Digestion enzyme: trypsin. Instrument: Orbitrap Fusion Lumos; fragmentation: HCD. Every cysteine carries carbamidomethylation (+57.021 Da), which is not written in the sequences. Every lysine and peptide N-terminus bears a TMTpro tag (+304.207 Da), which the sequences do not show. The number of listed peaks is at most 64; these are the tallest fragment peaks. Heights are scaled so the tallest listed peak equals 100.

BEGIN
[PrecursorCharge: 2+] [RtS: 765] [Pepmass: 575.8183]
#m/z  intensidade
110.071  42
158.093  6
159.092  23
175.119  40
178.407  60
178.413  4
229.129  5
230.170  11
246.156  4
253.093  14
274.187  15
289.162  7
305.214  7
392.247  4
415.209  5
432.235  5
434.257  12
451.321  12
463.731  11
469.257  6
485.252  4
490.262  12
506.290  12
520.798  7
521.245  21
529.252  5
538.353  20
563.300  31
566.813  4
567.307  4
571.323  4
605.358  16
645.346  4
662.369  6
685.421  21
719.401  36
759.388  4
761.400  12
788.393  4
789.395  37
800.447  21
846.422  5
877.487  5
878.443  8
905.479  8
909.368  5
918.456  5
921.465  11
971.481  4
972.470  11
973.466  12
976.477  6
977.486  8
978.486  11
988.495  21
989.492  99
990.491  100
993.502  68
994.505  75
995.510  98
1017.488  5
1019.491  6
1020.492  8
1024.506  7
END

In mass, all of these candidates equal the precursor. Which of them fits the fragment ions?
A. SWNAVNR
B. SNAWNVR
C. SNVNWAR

It is C, SNVNWAR.

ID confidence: 0.99
Fragment assignments: 158.093 y1-NH3 | 159.092 Imm-W | 175.119 y1 | 229.129 y2-NH3 | 246.156 y2 | 305.214 cleaved tag | 392.247 b1 | 415.209 y3-NH3 | 432.235 y3 | 506.290 b2 | 529.252 y4-NH3 | 566.813 prec-H2O 2+ | 567.307 prec-NH3 2+ | 605.358 b3 | 645.346 y5 | 719.401 b4 | 759.388 y6 | 877.487 a5 | 905.479 b5